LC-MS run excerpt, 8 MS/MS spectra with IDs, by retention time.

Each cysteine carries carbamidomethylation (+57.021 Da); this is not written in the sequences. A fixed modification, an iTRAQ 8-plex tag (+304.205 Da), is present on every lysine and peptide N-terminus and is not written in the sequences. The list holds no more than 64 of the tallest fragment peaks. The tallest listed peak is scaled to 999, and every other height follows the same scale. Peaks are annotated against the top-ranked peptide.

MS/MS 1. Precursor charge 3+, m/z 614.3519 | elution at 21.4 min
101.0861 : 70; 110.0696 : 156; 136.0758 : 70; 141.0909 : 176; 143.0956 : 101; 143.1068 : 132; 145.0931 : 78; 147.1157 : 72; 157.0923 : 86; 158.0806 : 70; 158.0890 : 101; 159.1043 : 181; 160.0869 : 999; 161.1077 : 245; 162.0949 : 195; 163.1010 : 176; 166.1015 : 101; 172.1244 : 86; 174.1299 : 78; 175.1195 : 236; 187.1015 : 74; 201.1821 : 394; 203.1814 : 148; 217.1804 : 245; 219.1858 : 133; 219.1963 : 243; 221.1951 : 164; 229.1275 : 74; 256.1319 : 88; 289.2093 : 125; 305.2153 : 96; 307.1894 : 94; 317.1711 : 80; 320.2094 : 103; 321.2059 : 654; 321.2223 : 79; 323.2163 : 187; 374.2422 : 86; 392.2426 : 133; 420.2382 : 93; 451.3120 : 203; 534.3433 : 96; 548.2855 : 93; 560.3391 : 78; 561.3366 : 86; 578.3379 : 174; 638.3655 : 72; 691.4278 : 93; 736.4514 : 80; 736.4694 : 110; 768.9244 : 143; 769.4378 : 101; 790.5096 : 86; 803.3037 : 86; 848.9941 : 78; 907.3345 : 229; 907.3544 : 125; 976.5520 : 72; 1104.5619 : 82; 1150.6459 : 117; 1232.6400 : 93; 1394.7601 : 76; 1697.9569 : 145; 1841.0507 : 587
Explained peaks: b1 at 392.2426, y1 at 451.3120, b3-H2O at 560.3391, b3 at 578.3379, b4 at 691.4278, y3 at 736.4694, b5 at 790.5096, b7 at 976.5520, y7 at 1150.6459, precursor at 1841.0507
Potential peptides:
- SVSLVGEEERK [0.90]
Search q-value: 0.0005; Precursor neutral mass: 1840.034 Da

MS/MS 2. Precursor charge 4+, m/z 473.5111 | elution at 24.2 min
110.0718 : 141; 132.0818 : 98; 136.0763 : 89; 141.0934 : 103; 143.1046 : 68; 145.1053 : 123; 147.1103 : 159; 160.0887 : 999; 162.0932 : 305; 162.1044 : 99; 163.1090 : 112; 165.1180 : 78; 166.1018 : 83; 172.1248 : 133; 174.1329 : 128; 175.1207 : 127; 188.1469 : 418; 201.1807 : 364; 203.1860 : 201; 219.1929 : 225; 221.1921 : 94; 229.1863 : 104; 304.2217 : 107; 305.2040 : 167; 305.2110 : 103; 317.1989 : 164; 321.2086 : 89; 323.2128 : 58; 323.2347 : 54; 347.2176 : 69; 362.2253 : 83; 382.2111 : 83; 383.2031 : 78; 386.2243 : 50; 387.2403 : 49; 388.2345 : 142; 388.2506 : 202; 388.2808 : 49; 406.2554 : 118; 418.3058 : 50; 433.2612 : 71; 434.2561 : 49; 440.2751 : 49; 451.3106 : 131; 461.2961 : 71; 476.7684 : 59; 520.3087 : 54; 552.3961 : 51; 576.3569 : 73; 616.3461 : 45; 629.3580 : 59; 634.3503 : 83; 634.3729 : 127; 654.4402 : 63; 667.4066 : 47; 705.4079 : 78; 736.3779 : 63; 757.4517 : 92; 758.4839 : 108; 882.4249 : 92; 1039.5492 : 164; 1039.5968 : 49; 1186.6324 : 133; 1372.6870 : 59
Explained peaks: y1 at 175.1207, intact tag at 305.2110, b1 at 406.2554, y4^2 at 433.2612, y5^2 at 476.7684, b3 at 634.3729, b4 at 705.4079, y6 at 1039.5492, y7 at 1186.6324, y9 at 1372.6870
Potential peptides:
- TLDAFSSEKER [0.90]
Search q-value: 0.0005; Precursor neutral mass: 1890.015 Da

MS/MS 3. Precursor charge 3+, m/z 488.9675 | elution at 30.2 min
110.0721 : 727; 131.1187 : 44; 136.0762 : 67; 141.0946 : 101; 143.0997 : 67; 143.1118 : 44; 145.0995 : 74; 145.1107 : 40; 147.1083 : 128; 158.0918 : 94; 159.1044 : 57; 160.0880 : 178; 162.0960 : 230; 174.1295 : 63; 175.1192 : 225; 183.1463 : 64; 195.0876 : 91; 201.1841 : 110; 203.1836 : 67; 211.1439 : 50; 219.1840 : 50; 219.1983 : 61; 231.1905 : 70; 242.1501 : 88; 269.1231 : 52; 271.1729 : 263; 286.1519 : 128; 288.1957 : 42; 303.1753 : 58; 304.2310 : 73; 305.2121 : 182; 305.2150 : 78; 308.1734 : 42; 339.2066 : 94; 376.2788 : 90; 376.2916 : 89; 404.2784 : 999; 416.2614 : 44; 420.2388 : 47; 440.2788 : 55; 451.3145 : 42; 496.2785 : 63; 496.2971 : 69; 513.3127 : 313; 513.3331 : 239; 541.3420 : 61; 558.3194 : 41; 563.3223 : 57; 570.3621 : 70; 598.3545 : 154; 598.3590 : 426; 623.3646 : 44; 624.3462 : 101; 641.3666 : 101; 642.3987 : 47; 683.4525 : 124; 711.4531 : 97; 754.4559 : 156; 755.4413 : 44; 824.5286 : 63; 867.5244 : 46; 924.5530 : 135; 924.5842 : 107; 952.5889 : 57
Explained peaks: H immonium at 110.0721, y1-NH3 at 158.0918, y1 at 175.1192, internal HG at 195.0876, internal PL at 211.1439, internal LQ at 242.1501, b2^2 at 271.1729, y2-NH3 at 286.1519, y2 at 303.1753, intact tag at 305.2121, internal HGL at 308.1734, a1 at 376.2916, b1 at 404.2784, y3 at 416.2614, y4-NH3 at 496.2971, y4 at 513.3127, b2 at 541.3420, a3 at 570.3621, b3 at 598.3590, y5-NH3 at 624.3462, y5 at 641.3666, a4 at 683.4525, b4 at 711.4531, y6 at 754.4559, b5 at 824.5286, y7 at 867.5244, y8 at 924.5530, b6 at 952.5889
Potential peptides:
- VHGLLQPLQR [0.99]
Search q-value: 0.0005; Precursor neutral mass: 1463.881 Da

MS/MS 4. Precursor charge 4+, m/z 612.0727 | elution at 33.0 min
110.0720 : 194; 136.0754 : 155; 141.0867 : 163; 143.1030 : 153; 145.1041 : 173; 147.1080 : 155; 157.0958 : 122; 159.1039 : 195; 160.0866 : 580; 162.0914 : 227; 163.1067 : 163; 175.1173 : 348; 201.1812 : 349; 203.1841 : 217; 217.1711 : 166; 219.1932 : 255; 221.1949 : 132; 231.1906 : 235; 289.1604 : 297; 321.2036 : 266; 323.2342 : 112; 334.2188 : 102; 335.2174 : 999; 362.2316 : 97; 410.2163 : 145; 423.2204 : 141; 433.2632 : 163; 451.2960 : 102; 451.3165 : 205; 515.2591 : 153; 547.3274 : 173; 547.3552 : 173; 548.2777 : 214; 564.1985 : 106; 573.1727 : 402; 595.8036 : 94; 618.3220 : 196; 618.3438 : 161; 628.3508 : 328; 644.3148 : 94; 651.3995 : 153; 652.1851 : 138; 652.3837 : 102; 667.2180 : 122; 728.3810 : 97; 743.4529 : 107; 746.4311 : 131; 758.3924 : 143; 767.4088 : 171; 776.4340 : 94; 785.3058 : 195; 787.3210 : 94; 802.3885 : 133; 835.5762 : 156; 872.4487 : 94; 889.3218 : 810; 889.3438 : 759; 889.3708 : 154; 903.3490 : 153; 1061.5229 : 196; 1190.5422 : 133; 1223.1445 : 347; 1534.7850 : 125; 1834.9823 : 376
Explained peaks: y1 at 175.1173, y2 at 289.1604, b4^2 at 410.2163, b1 at 433.2632, y4 at 515.2591, b7^2 at 595.8036, y5 at 628.3508, y6-NH3 at 767.4088, b4-NH3 at 802.3885, precursor^2 at 1223.1445
Potential peptides:
- QDRDLEEPINFRLPENR [0.90]
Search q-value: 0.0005; Precursor neutral mass: 2444.262 Da

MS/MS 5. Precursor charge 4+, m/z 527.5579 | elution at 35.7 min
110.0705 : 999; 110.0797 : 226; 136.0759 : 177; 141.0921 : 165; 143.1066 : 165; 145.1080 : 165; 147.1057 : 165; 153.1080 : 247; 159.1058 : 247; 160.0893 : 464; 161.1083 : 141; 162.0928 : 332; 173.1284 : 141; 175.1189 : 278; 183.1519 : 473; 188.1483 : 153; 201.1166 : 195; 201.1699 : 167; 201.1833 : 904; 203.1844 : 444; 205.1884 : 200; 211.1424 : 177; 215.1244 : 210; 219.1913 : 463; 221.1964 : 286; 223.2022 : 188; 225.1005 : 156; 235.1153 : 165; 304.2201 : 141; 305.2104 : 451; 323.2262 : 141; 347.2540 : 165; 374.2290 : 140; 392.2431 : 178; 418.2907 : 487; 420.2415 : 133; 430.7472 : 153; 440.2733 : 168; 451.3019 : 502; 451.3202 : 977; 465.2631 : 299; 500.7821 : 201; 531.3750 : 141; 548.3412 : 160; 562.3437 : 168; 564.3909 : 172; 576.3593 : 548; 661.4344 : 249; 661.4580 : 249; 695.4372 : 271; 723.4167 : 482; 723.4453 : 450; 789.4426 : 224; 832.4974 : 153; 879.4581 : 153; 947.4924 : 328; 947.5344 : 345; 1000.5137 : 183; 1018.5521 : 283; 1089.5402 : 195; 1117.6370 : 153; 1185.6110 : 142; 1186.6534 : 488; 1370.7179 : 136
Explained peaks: H immonium at 110.0705, b1 at 392.2431, b5^2 at 430.7472, y1 at 451.3202, b6-H2O^2 at 465.2631, b7-H2O^2 at 500.7821, b3 at 576.3593, y3 at 661.4580, b4 at 723.4453, b6 at 947.5344, b7 at 1018.5521, b8 at 1117.6370, b9-H2O at 1186.6534
Potential peptides:
- SIAFHSAVSLEPIK [0.90]
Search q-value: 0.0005; Precursor neutral mass: 2106.202 Da

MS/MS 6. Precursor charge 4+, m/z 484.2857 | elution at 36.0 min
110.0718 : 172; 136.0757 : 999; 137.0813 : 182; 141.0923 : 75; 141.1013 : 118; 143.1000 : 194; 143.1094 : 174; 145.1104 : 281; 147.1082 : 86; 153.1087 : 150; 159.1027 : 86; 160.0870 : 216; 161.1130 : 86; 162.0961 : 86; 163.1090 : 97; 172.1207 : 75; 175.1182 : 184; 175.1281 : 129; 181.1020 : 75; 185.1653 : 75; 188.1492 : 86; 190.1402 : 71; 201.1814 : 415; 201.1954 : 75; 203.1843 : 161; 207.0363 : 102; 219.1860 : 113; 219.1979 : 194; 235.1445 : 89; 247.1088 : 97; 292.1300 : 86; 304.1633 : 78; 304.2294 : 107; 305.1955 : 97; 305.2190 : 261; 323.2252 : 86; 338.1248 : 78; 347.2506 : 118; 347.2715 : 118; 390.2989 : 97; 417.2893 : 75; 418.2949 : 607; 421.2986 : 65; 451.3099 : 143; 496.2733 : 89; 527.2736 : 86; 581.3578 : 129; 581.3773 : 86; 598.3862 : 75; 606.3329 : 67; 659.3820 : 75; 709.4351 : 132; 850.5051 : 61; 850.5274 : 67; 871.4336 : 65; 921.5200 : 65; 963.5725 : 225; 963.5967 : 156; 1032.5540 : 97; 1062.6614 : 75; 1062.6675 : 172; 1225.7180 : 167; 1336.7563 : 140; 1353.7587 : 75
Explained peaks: Y immonium at 136.0757, y1 at 175.1182, y2 at 304.1633, a1 at 390.2989, b1 at 418.2949, b2 at 581.3578, y4 at 850.5051, y5 at 963.5967, y6 at 1062.6614, y7 at 1225.7180, y8-NH3 at 1336.7563, y8 at 1353.7587
Potential peptides:
- IYQYVINKER [0.99]
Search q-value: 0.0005; Precursor neutral mass: 1933.114 Da

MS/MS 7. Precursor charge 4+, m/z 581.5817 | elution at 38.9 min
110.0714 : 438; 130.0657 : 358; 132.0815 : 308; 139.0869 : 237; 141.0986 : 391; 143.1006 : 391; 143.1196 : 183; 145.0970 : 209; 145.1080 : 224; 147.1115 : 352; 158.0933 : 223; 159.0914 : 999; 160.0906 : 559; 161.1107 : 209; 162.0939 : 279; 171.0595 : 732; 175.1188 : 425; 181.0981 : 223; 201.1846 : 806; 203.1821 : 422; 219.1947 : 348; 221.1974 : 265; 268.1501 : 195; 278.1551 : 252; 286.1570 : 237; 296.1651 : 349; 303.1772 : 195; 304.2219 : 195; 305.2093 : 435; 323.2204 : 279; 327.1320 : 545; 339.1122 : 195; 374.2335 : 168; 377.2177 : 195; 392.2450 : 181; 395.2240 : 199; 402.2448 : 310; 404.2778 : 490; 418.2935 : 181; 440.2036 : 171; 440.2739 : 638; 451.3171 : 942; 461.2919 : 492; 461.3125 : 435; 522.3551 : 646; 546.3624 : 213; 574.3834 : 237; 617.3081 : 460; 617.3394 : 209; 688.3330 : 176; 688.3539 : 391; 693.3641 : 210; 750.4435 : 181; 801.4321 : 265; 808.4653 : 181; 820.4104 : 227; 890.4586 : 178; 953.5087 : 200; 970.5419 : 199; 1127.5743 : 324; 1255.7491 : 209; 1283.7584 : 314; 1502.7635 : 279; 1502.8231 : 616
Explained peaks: W immonium at 159.0914, b1 at 392.2450, y1 at 451.3171, y2 at 522.3551, b13^2 at 808.4653, b7 at 890.4586, b12 at 1502.8231
Potential peptides:
- STGPAGDRLTLELWAK [0.90]
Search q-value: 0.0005; Precursor neutral mass: 2322.298 Da

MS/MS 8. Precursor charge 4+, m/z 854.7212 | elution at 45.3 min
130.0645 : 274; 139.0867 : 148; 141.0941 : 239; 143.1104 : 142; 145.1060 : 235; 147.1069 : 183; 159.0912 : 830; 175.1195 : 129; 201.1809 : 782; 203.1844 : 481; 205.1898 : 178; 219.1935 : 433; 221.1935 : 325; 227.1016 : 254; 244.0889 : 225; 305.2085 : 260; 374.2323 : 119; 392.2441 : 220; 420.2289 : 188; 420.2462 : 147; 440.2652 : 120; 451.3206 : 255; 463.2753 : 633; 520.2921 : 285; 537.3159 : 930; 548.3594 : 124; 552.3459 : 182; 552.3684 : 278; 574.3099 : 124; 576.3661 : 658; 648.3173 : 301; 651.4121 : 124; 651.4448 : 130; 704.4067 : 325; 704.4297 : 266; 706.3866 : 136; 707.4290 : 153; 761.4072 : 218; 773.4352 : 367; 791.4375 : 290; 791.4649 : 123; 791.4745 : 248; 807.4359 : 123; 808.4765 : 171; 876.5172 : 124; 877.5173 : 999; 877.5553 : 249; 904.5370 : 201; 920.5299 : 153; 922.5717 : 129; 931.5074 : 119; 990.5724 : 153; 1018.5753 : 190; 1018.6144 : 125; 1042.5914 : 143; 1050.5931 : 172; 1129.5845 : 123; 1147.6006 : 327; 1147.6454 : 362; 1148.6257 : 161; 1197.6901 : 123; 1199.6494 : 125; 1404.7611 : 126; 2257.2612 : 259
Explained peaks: W immonium at 159.0912, b1 at 392.2441, y1 at 451.3206, b2 at 463.2753, y2 at 552.3684, b3 at 576.3661, y3 at 651.4448, b4 at 704.4297, b5-H2O at 773.4352, b5 at 791.4649, y5 at 877.5173, b6 at 904.5370, b7 at 1018.5753, b8 at 1147.6454, y16^2 at 1199.6494, b10 at 1404.7611
Potential peptides:
- SALQSINEWASQTTDGKLPEVTK [0.99]
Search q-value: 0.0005; Precursor neutral mass: 3414.856 Da

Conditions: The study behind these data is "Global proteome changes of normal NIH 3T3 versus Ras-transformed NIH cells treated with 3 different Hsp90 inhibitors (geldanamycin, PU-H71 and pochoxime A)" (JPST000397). Taxon: Mus musculus. Sample conditions: material: cultured fibroblast cells; time: 24 h treatment; medium: DMEM with 10% fetal bovine serum; mixed in run: normal NIH-3T3 and Ras-transformed NIH-3T3 cells treated with vehicle (DMSO), geldanamycin, PU-H71 or pochoxime A. Digestion of the proteins employed trypsin. Spectrometer: TripleTOF 5600.